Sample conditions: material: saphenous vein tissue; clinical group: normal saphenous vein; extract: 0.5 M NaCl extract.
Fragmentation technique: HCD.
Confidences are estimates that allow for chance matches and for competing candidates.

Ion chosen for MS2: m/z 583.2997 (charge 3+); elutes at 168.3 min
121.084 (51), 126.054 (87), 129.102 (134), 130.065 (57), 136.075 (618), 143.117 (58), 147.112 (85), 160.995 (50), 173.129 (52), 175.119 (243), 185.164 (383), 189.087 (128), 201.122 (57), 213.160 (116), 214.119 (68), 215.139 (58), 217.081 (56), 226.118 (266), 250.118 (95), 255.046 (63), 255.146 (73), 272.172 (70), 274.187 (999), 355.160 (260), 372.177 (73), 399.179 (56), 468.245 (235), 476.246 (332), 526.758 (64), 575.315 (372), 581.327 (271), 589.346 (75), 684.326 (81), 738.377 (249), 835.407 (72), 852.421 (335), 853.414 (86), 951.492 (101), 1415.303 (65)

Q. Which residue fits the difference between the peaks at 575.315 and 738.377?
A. Gap: 163.062 | Match: tyrosine (Y) | Residue mass: 163.063

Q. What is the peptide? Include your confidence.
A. SEPQELLVNYVSDVR (prob. 99%)

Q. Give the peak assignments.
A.
136.08 immonium Y
175.12 y1
185.16 internal LV-CO
189.09 a2
213.16 internal LV
214.12 internal VN
217.08 b2
226.12 internal PQ
274.19 y2
355.16 internal EPQ
468.25 internal PQEL
476.25 y4
575.32 y5
581.33 internal PQELL
684.33 b6
738.38 y6
852.42 y7
951.49 y8